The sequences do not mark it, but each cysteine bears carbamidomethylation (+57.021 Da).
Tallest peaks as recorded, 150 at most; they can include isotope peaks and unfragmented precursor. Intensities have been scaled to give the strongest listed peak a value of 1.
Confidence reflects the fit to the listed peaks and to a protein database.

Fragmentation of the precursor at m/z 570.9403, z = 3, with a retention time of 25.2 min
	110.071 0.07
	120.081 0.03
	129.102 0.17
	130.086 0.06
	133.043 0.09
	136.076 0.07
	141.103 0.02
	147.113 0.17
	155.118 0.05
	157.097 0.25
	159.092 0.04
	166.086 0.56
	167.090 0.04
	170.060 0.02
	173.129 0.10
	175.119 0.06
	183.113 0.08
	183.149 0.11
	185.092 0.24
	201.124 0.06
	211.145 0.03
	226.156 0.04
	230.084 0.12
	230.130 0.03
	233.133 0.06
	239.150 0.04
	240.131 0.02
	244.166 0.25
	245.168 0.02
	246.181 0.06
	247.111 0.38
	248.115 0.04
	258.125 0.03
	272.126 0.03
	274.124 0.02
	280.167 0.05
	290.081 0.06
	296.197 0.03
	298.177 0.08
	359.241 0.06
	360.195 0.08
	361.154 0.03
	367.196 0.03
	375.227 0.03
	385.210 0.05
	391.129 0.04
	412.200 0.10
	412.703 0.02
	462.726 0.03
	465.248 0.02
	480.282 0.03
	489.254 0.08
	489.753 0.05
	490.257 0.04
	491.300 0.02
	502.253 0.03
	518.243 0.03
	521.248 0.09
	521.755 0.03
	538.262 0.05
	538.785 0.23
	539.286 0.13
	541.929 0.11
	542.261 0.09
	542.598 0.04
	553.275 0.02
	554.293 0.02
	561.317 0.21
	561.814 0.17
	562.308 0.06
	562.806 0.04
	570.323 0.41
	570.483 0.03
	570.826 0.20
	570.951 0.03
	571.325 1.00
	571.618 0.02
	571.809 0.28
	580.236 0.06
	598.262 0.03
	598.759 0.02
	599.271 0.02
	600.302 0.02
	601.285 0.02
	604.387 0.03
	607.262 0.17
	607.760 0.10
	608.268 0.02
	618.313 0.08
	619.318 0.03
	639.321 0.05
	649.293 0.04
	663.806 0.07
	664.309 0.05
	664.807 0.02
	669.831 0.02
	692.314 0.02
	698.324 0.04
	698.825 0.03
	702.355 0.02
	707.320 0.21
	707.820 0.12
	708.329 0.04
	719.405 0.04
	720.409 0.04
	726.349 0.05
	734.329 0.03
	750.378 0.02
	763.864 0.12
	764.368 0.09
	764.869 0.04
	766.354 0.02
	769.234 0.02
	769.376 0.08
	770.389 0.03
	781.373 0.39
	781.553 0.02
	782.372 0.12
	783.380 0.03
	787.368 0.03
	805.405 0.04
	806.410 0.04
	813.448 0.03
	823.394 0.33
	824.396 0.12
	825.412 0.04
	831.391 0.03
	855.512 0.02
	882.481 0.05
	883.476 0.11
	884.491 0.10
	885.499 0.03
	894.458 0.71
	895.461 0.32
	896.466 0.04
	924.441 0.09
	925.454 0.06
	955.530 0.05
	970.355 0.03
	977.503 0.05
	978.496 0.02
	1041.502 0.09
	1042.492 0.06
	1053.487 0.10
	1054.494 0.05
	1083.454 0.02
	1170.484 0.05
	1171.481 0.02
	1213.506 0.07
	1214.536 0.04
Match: SPISLCETPSHEEPK - 0.99
Modifications: only the fixed ones; Monoisotopic mass: 1709.7931 Da; Precursor mass error: +3.5 ppm; Protein match: Palladin (Palld, Q9ET54); Location: 71-85; Species: Mus musculus; Measured neutral mass: 1709.799 Da; Order not shown by the fragments: S10-H11
Matched peaks:
147.113 → y1
244.166 → y2
502.253 → y4
726.349 → y6
823.394 → y7
412.200 → y7++
924.441 → y8
462.726 → y8++
1053.487 → y9
1213.506 → y10
607.262 → y10++
663.806 → y11++
707.320 → y12++
763.864 → y13++
541.929 → y14+++
185.092 → b2
298.177 → b3
385.210 → b4
787.368 → b7
734.329 → b13++
129.102 → y1-H2O
130.086 → y1-NH3
226.156 → y2-H2O
518.243 → y9-H2O++
598.262 → y10-H2O++
698.324 → y12-H2O++
280.167 → b3-H2O
367.196 → b4-H2O
480.282 → b5-H2O
157.097 → a2
361.154 → internal-SLC
391.129 → internal-CET
580.236 → internal-PSHEE
110.071 → immonium H
133.043 → immonium C(cam)
245.168 → y2 isotope
412.703 → y7++ isotope
542.261 → y14+++ isotope
542.598 → y14+++ 2nd isotope
598.759 → y10-H2O++ isotope
607.760 → y10++ isotope
664.309 → y11++ isotope
664.807 → y11++ 2nd isotope
698.825 → y12-H2O++ isotope
707.820 → y12++ isotope
764.368 → y13++ isotope
764.869 → y13++ 2nd isotope
824.396 → y7 isotope
1054.494 → y9 isotope
Another precursor seems to contribute: VM(ox)IYQDEVK/2 at m/z 570.78, with y2 246.181, b2 247.111, b3 360.195, y3 375.227, y5 618.313, y6 781.373, y7 894.458, y8 1041.502

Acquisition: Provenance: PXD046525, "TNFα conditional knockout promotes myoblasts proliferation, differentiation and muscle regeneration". Species of origin: Mus musculus. Proteolysis: trypsin. The spectra come from Orbitrap Exploris 480, and fragmentation was by HCD.